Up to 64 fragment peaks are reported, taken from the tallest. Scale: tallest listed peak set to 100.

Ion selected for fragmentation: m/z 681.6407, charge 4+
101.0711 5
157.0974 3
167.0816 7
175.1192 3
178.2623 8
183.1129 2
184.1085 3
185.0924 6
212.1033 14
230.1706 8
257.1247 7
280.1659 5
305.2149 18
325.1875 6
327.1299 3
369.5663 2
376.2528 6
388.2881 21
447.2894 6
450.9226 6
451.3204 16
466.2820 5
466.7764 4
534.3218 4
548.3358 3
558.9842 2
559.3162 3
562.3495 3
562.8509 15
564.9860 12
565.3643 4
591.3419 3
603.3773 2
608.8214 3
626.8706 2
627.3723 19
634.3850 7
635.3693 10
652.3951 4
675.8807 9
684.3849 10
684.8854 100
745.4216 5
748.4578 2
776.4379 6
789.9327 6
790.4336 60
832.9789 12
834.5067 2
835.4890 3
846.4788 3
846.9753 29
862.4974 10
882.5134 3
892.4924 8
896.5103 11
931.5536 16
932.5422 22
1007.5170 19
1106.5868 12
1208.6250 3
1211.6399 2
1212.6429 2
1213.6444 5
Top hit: none found

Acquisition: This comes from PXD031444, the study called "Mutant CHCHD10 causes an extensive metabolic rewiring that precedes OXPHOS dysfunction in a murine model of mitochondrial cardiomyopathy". The sample comes from Mus musculus. Conditions of this sample: material: heart. Peptides were generated by digestion with trypsin. Fragmentation was carried out by HCD, with Orbitrap Fusion Lumos as the instrument.